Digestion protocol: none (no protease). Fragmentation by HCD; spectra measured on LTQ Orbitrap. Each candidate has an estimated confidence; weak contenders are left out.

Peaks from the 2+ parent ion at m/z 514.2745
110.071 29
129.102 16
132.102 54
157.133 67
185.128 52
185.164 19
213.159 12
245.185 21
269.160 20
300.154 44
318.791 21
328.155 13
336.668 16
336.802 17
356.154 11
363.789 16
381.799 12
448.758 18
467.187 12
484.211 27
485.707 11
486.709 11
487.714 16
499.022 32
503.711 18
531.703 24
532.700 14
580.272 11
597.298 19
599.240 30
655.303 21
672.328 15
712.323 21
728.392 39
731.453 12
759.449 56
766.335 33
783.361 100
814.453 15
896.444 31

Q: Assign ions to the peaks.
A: y1 = 132.102, y2 = 245.185, y7 = 728.392, b2 = 185.128, b3 = 300.154, b7 = 655.303, b8 = 783.361, b9 = 896.444, b8-NH3 = 766.335, a2 = 157.133, int PSGN = 356.154, int PSGNQ = 484.211, int PSGNQL = 597.298

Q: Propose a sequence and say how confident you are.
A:
  ALDPSGNQLI, 99%

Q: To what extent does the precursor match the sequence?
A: m/z calculated: 514.2746. Resulting error: -0.1 ppm.

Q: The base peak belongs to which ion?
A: m/z 783.361 is identified as b8, representing the first 8 residues (ALDPSGNQ), charge 1+.